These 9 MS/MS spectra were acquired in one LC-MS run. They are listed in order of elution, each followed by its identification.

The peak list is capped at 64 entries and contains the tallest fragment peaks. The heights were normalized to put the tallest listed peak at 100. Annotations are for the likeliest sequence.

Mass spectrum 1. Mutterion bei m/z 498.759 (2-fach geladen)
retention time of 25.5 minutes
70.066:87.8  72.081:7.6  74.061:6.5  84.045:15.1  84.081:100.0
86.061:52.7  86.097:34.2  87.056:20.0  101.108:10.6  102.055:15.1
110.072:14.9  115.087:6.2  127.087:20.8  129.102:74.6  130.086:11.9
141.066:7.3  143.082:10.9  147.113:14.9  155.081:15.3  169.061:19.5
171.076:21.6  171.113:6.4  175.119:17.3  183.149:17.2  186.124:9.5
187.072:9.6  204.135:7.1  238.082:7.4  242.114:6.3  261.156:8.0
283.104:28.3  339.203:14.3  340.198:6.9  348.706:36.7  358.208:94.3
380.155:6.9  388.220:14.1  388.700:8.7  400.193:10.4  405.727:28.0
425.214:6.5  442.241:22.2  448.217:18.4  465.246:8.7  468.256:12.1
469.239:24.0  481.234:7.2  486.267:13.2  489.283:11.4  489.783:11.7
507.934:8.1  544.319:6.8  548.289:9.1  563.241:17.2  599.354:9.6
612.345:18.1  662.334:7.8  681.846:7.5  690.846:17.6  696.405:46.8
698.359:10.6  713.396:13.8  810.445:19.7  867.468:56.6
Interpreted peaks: y1 +K at 147.113, y2 +G at 204.135, y3 +G at 261.156, y4 +P at 358.208, y5 +Q at 486.267, y6 +I at 599.354, y7 +P at 696.405, y7(2+) at 348.706, y8 +N at 810.445, y8(2+) at 405.727, y9 +G at 867.468, b2 +EG at 187.072, y1-H2O at 129.102, y1-NH3 at 130.086, y2-H2O at 186.124, y4-H2O at 340.198, y5-NH3 at 469.239, b2-H2O at 169.061, b3-H2O at 283.104, b4-H2O at 380.155, a1 at 102.055, PG-CO internal at 127.087, PG internal at 155.081, PIQ internal at 339.203, imm(P) at 70.066, imm(E-H2O) at 84.045, imm(K-NH3) at 84.081, imm(L/I) at 86.097, imm(N) at 87.056, imm(K) at 101.108
ID: EGNPIQPGGK [firm]
Modifications: none

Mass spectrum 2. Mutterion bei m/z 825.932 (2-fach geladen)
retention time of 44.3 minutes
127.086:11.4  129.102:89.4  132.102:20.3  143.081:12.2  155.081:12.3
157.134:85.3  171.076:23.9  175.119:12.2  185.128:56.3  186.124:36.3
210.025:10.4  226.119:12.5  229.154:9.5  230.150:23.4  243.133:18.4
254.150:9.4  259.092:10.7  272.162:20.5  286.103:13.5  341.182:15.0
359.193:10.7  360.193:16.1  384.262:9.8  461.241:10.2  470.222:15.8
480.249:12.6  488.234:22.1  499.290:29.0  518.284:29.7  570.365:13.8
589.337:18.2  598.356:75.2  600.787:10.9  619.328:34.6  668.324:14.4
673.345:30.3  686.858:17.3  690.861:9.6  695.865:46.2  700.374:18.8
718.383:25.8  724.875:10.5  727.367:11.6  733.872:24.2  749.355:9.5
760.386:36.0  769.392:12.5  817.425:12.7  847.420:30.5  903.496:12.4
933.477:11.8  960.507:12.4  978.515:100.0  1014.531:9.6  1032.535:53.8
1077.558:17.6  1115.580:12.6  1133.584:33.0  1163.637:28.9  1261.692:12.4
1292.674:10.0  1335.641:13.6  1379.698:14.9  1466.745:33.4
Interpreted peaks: y1 +L at 132.102, y4 +KEE at 518.284, y5 +T at 619.328, y8 +PYV at 978.515, y10 +GK at 1163.637, y11 +E at 1292.674, y12 +S at 1379.698, y13 +S at 1466.745, y13(2+) at 733.872, b2 +AL at 185.128, b3 +S at 272.162, b4 +S at 359.193, b5 +E at 488.234, b7 +GK at 673.345, b9 +PY at 933.477, b10 +V at 1032.535, b11 +T at 1133.584, b12 +K at 1261.692, b13(2+) +E at 695.865, b14(2+) +E at 760.386, y2-H2O at 243.133, y8-H2O at 960.507, y13-H2O(2+) at 724.875, b3-H2O at 254.150, b4-H2O at 341.182, b5-H2O at 470.222, b10-H2O at 1014.531, b11-H2O at 1115.580, b13-H2O(2+) at 686.858, a2 at 157.134, p-NH3(2+) at 817.425, GK internal at 186.124, TK internal at 230.150, EE internal at 259.092, PYV internal at 360.193, PYVT internal at 461.241, PYVTK internal at 589.337, PYVTKE internal at 718.383
ID: ALSSEGKPYVTKEEL [firm]
Modifications: none

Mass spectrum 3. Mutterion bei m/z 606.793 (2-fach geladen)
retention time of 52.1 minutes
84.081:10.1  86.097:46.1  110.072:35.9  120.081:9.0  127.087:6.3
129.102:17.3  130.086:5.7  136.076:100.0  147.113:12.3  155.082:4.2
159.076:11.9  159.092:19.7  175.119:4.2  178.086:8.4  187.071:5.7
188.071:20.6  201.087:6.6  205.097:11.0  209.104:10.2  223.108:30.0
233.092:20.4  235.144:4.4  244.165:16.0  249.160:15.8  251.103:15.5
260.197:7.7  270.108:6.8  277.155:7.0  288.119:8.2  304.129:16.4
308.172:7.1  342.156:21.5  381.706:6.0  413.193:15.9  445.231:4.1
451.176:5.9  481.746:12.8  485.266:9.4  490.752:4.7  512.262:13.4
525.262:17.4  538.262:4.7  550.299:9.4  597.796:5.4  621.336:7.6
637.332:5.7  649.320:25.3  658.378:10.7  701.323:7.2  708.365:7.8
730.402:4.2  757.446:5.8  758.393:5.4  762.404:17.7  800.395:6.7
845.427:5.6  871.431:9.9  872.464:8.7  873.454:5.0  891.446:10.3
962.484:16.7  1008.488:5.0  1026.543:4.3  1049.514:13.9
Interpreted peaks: y1 +W at 205.097, y2 +H at 342.156, y3 +A at 413.193, y4 +V at 512.262, y5 +H at 649.320, y6 +L at 762.404, y6(2+) at 381.706, y7 +E at 891.446, y8 +A at 962.484, y8(2+) at 481.746, y9 +S at 1049.514, y9(2+) at 525.262, b2 +YS at 251.103, b6 at 701.323, b7 +V at 800.395, b8 +A at 871.431, b9 +H at 1008.488, b2-H2O at 233.092, b3-H2O at 304.129, a2 at 223.108, SA internal at 159.076, AE internal at 201.087, AH internal at 209.104, SAE-H2O internal at 270.108, SAE internal at 288.119, HVA internal at 308.172, HVAH internal at 445.231, imm(L/I) at 86.097, imm(H) at 110.072, imm(Y) at 136.076, imm(W) at 159.092
ID: YSAELHVAHW [firm]
Modifications: none

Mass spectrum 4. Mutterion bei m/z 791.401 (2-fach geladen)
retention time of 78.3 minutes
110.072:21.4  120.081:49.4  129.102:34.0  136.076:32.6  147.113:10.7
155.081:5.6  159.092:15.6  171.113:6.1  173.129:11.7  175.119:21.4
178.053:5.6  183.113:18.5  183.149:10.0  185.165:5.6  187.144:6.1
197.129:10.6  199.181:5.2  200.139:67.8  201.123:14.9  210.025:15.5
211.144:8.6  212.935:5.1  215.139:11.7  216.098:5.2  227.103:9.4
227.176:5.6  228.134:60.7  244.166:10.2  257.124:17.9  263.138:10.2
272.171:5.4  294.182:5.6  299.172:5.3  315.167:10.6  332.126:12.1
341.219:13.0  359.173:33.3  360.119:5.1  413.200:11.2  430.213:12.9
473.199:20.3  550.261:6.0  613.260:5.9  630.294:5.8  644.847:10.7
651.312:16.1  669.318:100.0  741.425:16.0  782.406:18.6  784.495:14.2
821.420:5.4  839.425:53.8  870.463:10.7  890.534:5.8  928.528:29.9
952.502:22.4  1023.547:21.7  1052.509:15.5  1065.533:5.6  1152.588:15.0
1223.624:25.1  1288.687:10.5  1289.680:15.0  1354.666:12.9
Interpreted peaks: y2 +HT at 257.124, y4 +TD at 473.199, y6 +PV at 669.318, y7 +I at 782.406, y8 +G at 839.425, y9 +L at 952.502, y10 +A at 1023.547, y11 +E at 1152.588, y12 +A at 1223.624, y13 +M at 1354.666, b2 +NL at 228.134, b3 +M at 359.173, b4 +A at 430.213, b6 +EA at 630.294, y6-H2O at 651.312, y8-H2O at 821.420, b6-NH3 at 613.260, a2 at 200.139, LG internal at 171.113, VT-CO internal at 173.129, VT-H2O internal at 183.113, IP-CO internal at 183.149, PV internal at 197.129, VT internal at 201.123, IP internal at 211.144, MAE internal at 332.126, PVTD internal at 413.200, PVTDH internal at 550.261, imm(H) at 110.072
ID: NLMAEALGIPVTDHT [firm]
Modifications: none

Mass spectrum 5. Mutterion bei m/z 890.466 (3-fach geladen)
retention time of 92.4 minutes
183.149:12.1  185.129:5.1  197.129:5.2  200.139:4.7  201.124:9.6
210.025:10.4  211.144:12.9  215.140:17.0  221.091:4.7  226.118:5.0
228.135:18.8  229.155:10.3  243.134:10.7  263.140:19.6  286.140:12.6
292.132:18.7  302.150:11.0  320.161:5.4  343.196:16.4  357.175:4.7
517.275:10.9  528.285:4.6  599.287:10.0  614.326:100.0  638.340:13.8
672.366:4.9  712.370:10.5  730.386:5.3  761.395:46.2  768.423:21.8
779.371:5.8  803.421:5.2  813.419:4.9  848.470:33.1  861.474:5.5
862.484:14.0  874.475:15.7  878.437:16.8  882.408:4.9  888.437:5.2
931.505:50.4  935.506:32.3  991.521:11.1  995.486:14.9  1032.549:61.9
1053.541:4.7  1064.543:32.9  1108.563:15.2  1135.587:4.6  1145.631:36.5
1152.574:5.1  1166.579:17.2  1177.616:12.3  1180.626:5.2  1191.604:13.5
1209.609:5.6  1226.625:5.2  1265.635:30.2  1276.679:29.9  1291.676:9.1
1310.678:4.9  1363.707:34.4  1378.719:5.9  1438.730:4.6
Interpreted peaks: y5 at 517.275, y6 +P at 614.326, y7 +F at 761.395, y8 +L at 874.475, y9 +G at 931.505, y10 +T at 1032.549, y11 +L at 1145.631, y12 +M at 1276.679, y13 +S at 1363.707, b10 at 991.521, y3-NH3 at 302.150, y14-NH3(2+) at 730.386, TL-H2O internal at 197.129, LS internal at 201.124, TL internal at 215.140, PTS internal at 286.140
ID: (+42.01)-LLGHNGAGKTTTLSMLTGLFPPTSGR [good]
Modifications: acetylation on the N-terminus

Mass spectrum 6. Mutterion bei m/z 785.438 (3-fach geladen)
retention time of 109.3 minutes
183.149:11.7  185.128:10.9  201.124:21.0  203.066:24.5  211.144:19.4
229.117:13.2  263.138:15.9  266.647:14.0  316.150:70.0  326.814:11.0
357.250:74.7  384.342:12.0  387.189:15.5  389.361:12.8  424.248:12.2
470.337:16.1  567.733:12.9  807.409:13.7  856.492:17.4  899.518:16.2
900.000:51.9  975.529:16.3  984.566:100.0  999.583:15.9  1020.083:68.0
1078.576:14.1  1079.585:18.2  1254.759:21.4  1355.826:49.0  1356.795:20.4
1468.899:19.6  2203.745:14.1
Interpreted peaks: y3 +PIK at 357.250, y4 +L at 470.337, y11 at 1254.759, y12 +T at 1355.826, y13 +I at 1468.899, y16(2+) +DDV at 899.518, y18(2+) +GL at 984.566, y19(2+) +A at 1020.083, b2 +SD at 203.066, b3 +I at 316.150, b4 +A at 387.189, LP-CO internal at 183.149, IA internal at 185.128, TV internal at 201.124, LP internal at 211.144, DI internal at 229.117
ID: SDIAGLDDVITDLKDTVILPIK [good]
Modifications: none

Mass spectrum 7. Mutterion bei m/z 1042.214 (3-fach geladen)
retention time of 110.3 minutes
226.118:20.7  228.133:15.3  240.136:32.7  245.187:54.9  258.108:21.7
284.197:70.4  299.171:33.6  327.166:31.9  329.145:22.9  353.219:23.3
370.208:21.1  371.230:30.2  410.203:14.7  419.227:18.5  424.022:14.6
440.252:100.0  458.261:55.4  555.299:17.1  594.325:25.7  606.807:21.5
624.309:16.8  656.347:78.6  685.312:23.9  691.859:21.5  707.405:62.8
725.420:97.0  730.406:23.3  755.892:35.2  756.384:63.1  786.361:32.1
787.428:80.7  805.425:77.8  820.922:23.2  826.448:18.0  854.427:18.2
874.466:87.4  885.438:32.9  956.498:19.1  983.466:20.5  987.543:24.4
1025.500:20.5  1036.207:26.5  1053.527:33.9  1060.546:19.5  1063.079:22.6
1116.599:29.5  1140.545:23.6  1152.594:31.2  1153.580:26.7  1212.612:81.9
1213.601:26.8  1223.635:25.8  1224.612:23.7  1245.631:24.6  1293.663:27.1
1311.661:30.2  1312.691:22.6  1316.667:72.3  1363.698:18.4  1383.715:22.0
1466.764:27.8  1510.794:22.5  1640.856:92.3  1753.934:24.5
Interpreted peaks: y4 at 419.227, y7 +PLT at 730.406, y8 +G at 787.428, y9 +S at 874.466, y10 +I at 987.543, y11 +E at 1116.599, y12 +E at 1245.631, y13 +A at 1316.667, y16 +PQV at 1640.856, y16(2+) at 820.922, y17 +L at 1753.934, b2 +QE at 258.108, b3 +A at 329.145, b6-NH3 at 624.309, b9-NH3 at 983.466, b11-H2O at 1224.612, b13-NH3 at 1466.764, b19-NH3(2+) at 1060.546, b24-H2O(2+) at 1293.663, p-NH3(3+) at 1036.207, QVA internal at 299.171, LEK-H2O internal at 353.219, LEK internal at 371.230
ID: QEAAQLDMLLEKLPQVAEEISGPLTSANK picked at isotope +1 [good]
Modifications: none

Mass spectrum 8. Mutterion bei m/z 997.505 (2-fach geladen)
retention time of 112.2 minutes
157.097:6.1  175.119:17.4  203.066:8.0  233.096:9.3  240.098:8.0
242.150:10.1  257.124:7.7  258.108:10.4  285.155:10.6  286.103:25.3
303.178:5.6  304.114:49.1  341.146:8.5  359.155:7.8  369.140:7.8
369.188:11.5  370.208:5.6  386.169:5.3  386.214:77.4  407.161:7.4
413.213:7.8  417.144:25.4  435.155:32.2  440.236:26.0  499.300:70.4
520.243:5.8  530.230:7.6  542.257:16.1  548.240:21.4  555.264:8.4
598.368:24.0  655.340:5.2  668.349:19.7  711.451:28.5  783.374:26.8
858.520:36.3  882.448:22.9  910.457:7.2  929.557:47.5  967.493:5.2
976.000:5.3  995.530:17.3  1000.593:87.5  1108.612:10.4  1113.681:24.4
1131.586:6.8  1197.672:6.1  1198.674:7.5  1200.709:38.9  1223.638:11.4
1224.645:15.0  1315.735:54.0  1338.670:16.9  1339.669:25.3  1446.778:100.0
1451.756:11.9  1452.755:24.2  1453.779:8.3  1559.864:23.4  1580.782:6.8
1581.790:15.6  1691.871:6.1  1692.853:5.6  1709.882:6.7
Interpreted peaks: y1 +R at 175.119, y3 +PN at 386.214, y4 +L at 499.300, y5 +V at 598.368, y6 +L at 711.451, y7 +F at 858.520, y8 +A at 929.557, y9 +A at 1000.593, y10 +I at 1113.681, y11 +S at 1200.709, y12 +D at 1315.735, y13 +M at 1446.778, y14 +I at 1559.864, b2 +SD at 203.066, b3 +T at 304.114, b4 +M at 435.155, b5 +I at 548.240, y3-NH3 at 369.188, b3-H2O at 286.103, b4-H2O at 417.144, b5-H2O at 530.230, a4 at 407.161, a5 at 520.243, TM internal at 233.096
ID: SDTMIMDSIAAFLVLPNR [firm]
Modifications: none

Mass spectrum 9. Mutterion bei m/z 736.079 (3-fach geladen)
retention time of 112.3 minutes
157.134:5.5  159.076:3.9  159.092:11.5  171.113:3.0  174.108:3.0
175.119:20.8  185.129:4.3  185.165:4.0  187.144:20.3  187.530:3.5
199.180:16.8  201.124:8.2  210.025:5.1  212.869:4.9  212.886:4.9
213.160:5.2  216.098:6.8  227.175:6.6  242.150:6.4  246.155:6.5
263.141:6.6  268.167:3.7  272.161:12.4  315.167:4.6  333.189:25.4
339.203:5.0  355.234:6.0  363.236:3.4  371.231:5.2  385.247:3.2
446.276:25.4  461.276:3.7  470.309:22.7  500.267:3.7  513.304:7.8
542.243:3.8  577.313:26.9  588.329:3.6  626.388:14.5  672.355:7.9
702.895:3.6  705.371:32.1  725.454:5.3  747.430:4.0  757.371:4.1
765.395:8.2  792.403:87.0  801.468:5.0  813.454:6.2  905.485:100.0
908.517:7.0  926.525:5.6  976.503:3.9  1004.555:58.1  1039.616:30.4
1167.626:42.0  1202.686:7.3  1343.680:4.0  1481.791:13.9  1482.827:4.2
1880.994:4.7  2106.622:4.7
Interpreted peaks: y1 +R at 175.119, y2 +A at 246.155, y3 +S at 333.189, y4 +L at 446.276, y5 +M at 577.313, y6 +Q at 705.371, y7 +S at 792.403, y8 +I at 905.485, y9 +V at 1004.555, y10 +Y at 1167.626, y13 +SNL at 1481.791, b2 +IL at 227.175, b3 +Q at 355.234, b5 +SA at 513.304, b6 +L at 626.388, b7 +V at 725.454, b9 +SN at 926.525, b10 +L at 1039.616, b11 +Y at 1202.686, b9-H2O at 908.517, a2 at 199.180, AL-CO internal at 157.134, SA internal at 159.076, AL internal at 185.129, LV-CO internal at 185.165, IS internal at 201.124, LV internal at 213.160, QS internal at 216.098, LQ internal at 242.150, YV internal at 263.141, SAL internal at 272.161, SNL internal at 315.167, SALV internal at 371.231
ID: ILQSALVSNLYVISQMLSAR [firm]
Modifications: none

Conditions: Sample organism: Homo sapiens. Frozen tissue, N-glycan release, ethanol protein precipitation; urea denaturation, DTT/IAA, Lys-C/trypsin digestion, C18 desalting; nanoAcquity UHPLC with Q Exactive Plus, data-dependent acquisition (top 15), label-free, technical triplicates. Sample details: material: lung tissue; clinical group: adjacent non-malignant lung tissue; method: nanoLC-MS/MS, Q Exactive Plus, data-dependent, label-free. Fragmentation | HCD.